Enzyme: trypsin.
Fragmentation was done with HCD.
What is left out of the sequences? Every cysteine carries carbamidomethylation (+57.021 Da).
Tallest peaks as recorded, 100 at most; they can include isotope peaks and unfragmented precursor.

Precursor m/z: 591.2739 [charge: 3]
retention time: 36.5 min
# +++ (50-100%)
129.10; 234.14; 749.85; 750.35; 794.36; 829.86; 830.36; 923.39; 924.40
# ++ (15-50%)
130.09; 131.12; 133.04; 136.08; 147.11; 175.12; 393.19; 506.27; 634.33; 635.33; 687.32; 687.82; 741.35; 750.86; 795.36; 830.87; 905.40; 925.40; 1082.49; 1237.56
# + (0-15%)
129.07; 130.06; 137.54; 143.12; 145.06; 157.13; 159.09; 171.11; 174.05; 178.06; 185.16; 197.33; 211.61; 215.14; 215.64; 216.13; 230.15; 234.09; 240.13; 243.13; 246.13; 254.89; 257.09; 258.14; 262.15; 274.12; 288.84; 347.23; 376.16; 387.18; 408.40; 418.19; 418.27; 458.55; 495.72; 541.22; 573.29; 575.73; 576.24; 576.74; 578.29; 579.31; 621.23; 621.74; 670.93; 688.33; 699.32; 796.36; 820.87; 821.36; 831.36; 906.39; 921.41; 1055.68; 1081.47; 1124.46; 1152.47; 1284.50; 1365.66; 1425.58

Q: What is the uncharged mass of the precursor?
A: Using (m/z − 1.00728) × 3, the mass is 1770.800 Da.

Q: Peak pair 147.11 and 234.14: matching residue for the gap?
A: That is a gap of 87.03, so it matches serine (S) (residue mass 87.03).

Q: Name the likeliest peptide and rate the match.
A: ICTCRPGWYCALSK, 99%

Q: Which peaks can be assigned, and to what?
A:
147.11	y1
234.14	y2
347.23	y3
418.27	y4
578.29	y5
741.35	y6
699.32	y11^2+
749.85	y12^2+
829.86	y13^2+
274.12	b2
1425.58	b11
129.10	y1-H2O
130.09	y1-NH3
216.13	y2-H2O
820.87	y13-H2O^2+
246.13	a2
133.04	immonium C(cam)
136.08	immonium Y
159.09	immonium W
750.35	y12^2+ 13C
750.86	y12^2+ 13C2
821.36	y13-H2O^2+ 13C
830.36	y13^2+ 13C
830.87	y13^2+ 13C2

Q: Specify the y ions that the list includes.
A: y1, y2, y3, y4, y5, y6, y11, y12 and y13.

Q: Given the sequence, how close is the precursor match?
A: The deviation from the calculated m/z of 591.2741 is -0.3 ppm.